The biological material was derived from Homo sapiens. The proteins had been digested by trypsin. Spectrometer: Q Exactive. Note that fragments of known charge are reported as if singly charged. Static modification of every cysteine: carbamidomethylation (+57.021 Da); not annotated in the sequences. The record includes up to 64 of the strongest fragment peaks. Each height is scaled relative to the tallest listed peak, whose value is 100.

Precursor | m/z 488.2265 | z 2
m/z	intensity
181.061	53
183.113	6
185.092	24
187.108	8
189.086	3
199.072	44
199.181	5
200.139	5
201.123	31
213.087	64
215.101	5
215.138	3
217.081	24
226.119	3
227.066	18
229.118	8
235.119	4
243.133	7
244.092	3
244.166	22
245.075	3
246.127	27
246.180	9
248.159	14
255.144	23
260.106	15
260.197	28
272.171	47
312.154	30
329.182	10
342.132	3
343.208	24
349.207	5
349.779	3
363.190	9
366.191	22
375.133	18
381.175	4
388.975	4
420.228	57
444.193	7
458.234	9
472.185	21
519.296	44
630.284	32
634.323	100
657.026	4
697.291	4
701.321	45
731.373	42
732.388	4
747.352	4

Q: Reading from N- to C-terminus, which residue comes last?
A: Lysine (K).

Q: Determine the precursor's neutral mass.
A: That works out to 974.438 Da: (m/z − 1.00728) × 2.

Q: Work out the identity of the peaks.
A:
y2	260.20
y3	420.23
y4	519.30
y5	634.32
y6	731.37
y6++	366.19
b2	245.08
b3	342.13
b2-H2O	227.07
a2	217.08
internal PDV	312.15
internal DVC	375.13
internal PDVC	472.19

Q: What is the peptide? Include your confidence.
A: EDPDVCLK
Assignment confidence: near certain
Runners-up: nothing close

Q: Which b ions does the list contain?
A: b2 and b3.

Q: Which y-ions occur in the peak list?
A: y2, y3, y4, y5 and y6.